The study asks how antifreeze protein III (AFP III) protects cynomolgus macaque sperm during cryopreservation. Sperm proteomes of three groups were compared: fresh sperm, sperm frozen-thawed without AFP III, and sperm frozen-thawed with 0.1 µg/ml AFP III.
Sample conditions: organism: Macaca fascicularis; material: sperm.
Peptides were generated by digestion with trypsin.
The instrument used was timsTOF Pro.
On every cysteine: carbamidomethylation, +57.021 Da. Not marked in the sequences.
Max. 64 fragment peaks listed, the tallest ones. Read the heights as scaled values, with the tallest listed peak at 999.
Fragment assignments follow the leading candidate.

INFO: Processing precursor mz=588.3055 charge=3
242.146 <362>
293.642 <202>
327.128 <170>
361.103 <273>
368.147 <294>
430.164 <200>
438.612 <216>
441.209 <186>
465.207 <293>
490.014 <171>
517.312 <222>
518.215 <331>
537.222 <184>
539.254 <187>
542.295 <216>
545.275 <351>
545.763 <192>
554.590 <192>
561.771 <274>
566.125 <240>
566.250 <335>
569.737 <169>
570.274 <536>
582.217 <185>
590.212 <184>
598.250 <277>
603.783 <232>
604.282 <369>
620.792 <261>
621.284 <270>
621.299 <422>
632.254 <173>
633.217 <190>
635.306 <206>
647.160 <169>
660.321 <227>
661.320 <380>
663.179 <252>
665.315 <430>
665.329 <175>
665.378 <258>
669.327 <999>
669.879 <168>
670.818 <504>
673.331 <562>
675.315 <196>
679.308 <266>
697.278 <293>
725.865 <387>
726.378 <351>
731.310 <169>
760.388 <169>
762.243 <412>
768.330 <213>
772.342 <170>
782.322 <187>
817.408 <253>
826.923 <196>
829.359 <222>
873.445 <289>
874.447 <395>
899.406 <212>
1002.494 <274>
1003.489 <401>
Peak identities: {"542.295": "y4", "673.331": "y5", "873.445": "y7", "1002.494": "y8", "570.274": "y9^2", "620.792": "y10^2", "669.327": "y11^2", "725.865": "y12^2", "242.146": "b2", "561.771": "y9-NH3^2", "660.321": "y11-H2O^2", "465.207": "internal-PTHE", "566.250": "internal-PTHET", "665.315": "internal-PTHETV"}
First choice: IQAIPTHETVMTFFK
Match confidence: very strong
Formula: C82H127N19O22S; Mass error: -10.0 ppm; Matched intensity: 31%; Bonds covered: 9 of 14; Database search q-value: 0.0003; Precursor neutral mass: 1761.895 Da; Order not fixed by the main ion series: I1-Q2, T9-V10, T12-K15